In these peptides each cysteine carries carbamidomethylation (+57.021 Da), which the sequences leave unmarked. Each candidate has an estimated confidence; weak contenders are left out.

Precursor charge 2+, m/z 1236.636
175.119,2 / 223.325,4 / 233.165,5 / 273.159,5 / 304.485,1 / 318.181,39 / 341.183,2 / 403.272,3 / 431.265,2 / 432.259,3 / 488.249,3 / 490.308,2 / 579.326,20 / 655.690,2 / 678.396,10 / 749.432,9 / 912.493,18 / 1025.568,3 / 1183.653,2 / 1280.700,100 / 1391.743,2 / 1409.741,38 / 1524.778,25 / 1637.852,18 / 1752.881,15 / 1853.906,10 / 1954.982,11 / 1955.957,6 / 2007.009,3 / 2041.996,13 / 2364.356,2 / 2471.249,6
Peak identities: [(175.12, "y(1)"), (432.26, "y(4)"), (579.33, "y(5)"), (678.40, "y(6)"), (749.43, "y(7)"), (912.49, "y(8)"), (1025.57, "y(9)"), (1183.65, "y(11)"), (1280.70, "y(12)"), (1409.74, "y(13)"), (1524.78, "y(14)"), (1637.85, "y(15)"), (1752.88, "y(16)"), (1853.91, "y(17)"), (1954.98, "y(18)"), (2042.00, "y(19)"), (318.18, "b(3)"), (431.27, "b(4)"), (1391.74, "y(13)-H2O"), (403.27, "a(4)")]
Likeliest peptide: GIFLSTTDLDEPSAIYAVFSGIR - 99%
Modified residues: none; Molecular formula: C113H174N26O36; Monoisotopic mass: 2471.2584 Da; Matched intensity: 90%; Bonds covered: 17 of 22

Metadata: Sample source (organism): Nitrososphaera viennensis EN76. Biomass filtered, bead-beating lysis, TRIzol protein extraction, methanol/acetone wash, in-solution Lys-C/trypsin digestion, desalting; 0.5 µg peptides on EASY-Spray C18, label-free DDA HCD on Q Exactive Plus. Sample details: strain: EN76; material: cells; treatment: copper limitation (TETA chelator); time: 13 days; extract: TRIzol protein extract. The digesting enzyme was trypsin. Spectra from Q Exactive Plus. Fragment peaks have been charge-reduced to 1+ wherever their charge could be determined.